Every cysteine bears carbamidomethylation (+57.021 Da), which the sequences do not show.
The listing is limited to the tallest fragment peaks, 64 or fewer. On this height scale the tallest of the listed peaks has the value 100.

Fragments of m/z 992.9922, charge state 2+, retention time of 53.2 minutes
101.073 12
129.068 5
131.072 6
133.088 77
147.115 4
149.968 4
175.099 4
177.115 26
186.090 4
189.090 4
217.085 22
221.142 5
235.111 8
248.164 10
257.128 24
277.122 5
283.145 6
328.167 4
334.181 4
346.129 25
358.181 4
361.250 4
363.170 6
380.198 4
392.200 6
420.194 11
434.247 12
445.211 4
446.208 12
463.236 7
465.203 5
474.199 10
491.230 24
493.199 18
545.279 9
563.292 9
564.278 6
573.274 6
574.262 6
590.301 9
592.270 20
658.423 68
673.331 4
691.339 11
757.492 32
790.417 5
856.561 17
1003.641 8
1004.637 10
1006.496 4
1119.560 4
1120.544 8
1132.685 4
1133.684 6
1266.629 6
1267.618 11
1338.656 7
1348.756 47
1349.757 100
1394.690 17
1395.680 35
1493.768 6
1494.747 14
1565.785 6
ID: AGQYAVGAFNTN[+0.9840]NLEWTK
Confidence in the match: 0.85
Alternative assignments: AGQYAVGAFN[+0.9840]TNNLEWTK (0.05); AGQYAVGAFNTNN[+0.9840]LEWTK (0.05)
The doubt is over which residue is modified.
Formula: C89H129N23O29; Calculated mass: 1983.9327 Da; Intensity explained: 28%; Cleavages seen: 14 of 17; Observed mass: 1983.970 Da
Annotated peaks (top candidate):
* 1395.68 = y12
* 491.23 = b5
* 257.13 = b3
* 1494.75 = y13
* 101.07 = a2
* 434.25 = y3
* 1267.62 = y10
* 420.19 = b4
* 248.16 = y2
* 590.30 = b6
* 545.28 = y4-H2O
* 563.29 = y4
* 1120.54 = y9
* 463.24 = a5
* 1338.66 = y11
* 1565.79 = y14
* 573.27 = b6-NH3
* 363.17 = int(QYA)
* 392.20 = a4
* 129.07 = b2
* 790.42 = y6
* 334.18 = int(YAV)
* 1006.50 = y8
* 147.12 = y1

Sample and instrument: Sample details: material: bacterial cells; medium: meat simulation medium; time: exponential growth phase. Enzyme used for proteolysis: trypsin. The spectra come from Q Exactive HF-X, and fragmentation was by HCD.